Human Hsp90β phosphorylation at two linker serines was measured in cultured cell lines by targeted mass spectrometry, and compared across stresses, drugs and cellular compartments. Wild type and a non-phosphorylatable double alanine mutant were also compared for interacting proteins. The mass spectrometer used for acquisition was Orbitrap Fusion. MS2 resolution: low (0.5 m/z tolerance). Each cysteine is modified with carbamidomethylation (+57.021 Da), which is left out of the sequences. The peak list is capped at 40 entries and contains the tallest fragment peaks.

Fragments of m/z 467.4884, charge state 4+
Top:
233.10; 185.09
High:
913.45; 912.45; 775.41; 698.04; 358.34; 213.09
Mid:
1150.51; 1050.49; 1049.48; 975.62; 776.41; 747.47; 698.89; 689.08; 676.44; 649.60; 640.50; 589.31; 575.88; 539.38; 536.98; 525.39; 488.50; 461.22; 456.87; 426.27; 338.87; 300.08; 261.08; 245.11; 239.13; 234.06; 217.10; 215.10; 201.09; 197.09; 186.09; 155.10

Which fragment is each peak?
185.09 y1+; 461.22 y3+; 589.31 y4+; 775.41 y5+; 912.45 y6+; 456.87 y6++; 1049.48 y7+; 525.39 y7++; 1150.51 y8+; 575.88 y8++; 649.60 y9++; 698.04 y10++; 213.09 b2+; 776.41 y5+ iso1; 913.45 y6+ iso1; 1050.49 y7+ iso1

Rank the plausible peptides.
VLPYPFTHHWQFER(+10.01) (firm)

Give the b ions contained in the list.
b2.

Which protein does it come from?
U3 small nucleolar RNA-associated protein 14 homolog A (UTP14A, Q9BVJ6), residues 684 to 697.

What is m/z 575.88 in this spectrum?
That peak, m/z 575.88, is y8++: the last 8 residues (THHWQFER), charge 2+.